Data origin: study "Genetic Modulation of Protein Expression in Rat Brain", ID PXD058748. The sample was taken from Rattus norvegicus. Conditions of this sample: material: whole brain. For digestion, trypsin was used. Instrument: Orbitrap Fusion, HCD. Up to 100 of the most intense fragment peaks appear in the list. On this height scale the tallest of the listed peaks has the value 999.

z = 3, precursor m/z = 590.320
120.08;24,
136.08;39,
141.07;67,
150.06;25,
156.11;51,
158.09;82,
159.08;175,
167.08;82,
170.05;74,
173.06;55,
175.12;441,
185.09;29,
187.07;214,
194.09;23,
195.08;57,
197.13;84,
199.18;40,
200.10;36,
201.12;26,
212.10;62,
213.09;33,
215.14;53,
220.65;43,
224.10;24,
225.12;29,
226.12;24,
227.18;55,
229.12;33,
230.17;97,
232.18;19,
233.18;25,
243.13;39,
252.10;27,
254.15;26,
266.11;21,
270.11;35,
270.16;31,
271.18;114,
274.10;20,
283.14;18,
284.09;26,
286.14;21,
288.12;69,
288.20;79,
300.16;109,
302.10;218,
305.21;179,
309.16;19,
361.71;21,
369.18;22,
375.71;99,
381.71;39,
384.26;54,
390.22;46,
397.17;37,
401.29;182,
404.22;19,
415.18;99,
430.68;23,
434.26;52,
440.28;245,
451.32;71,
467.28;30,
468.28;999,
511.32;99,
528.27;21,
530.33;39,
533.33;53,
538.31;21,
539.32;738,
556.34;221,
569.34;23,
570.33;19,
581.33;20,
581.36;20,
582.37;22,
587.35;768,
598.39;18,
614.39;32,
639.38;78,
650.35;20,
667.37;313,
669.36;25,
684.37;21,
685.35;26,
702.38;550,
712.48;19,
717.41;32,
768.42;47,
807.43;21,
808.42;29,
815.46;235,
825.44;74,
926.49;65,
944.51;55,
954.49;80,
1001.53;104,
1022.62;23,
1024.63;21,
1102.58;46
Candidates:
1. (+304.21)-YAQTGEIDGELLR (99%)
Modifications: a TMTpro tag on the N-terminus
Calculated monoisotopic mass: 1767.9328 Da
Cleavages seen: 12 of 12
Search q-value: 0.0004
Source protein: MTCL family member 3 (Mtcl3, A0ABK0L8H3)
Protein positions: 420-432
Species: Rattus norvegicus
Order taken from the database: none
Peak identities: 136.08 is Imm-Y, 141.07 is internal TG-H2O, 158.09 is y1-NH3+, 159.08 is internal TG, 173.06 is internal DG, 175.12 is y1+, 187.07 is internal GE, 199.18 is internal LL-CO, 200.10 is internal AQ, 201.12 is internal ID-CO, 215.14 is internal EI-CO, 225.12 is internal EI-H2O, 227.18 is internal LL, 229.12 is internal ID, 243.13 is internal EI, 270.11 is internal TGE-H2O, 271.18 is y2-NH3+, 284.09 is internal DGE-H2O, 286.14 is internal IDG, 288.12 is internal TGE, 288.20 is y2+, 300.16 is internal GEI, 302.10 is internal DGE, 305.21 is cleaved tag, 384.26 is y3-NH3+, 401.29 is y3+, 415.18 is internal GEID, 440.28 is a1+, 468.28 is b1+, 511.32 is a2+, 530.33 is y4+, 539.32 is b2+, 569.34 is y5-H2O+, 570.33 is y5-NH3+, 587.35 is y5+, 639.38 is a3+, 650.35 is b3-NH3+, 667.37 is b3+, 684.37 is y6-H2O+, 685.35 is y6-NH3+, 702.38 is y6+, 768.42 is b4+, 807.43 is b5-H2O+, 808.42 is b5-NH3+, 815.46 is y7+, 825.44 is b5+, 926.49 is y8-H2O+, 944.51 is y8+, 954.49 is b6+, 1001.53 is y9+, 1102.58 is y10+